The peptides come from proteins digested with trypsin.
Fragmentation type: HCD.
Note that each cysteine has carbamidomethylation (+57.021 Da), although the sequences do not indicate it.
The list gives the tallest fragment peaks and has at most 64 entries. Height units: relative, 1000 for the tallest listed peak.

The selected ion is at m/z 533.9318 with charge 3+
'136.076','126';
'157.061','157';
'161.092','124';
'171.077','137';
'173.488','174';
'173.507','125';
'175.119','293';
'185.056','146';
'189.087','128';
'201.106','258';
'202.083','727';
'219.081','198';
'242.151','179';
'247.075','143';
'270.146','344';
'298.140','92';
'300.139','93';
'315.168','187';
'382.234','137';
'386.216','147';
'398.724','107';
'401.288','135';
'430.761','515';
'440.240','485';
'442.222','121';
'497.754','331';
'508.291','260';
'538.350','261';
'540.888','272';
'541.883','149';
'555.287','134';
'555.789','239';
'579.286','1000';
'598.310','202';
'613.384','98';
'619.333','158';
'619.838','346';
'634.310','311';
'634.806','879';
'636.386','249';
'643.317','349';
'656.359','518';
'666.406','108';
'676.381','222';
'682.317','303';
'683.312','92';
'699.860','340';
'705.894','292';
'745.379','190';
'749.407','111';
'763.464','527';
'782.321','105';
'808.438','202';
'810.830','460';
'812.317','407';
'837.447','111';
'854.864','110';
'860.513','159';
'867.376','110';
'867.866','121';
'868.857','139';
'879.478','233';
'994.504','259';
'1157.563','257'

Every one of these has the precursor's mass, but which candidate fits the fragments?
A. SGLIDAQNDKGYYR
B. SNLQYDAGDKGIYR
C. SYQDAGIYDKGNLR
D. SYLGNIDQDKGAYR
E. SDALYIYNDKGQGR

Option B: SNLQYDAGDKGIYR. How many b and y ions match? 1 for A, 14 for B, 1 for C, 1 for D and 1 for E.

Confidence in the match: 0.99
Interpreted peaks: 579.286 y10++ | 634.806 y11-NH3++ | 202.083 b2 | 440.240 y8++ | 643.317 y11++ | 699.860 y12++ | 497.754 y9++ | 634.310 y11-H2O++ | 175.119 y1 | 508.291 y4 | 994.504 y9 | 1157.563 y10 | 636.386 y5 | 879.478 y8 | 808.438 y7 | 315.168 b3 | 242.151 int(LQ) | 185.056 b2-NH3 | 136.076 immonium Y | 298.140 b3-NH3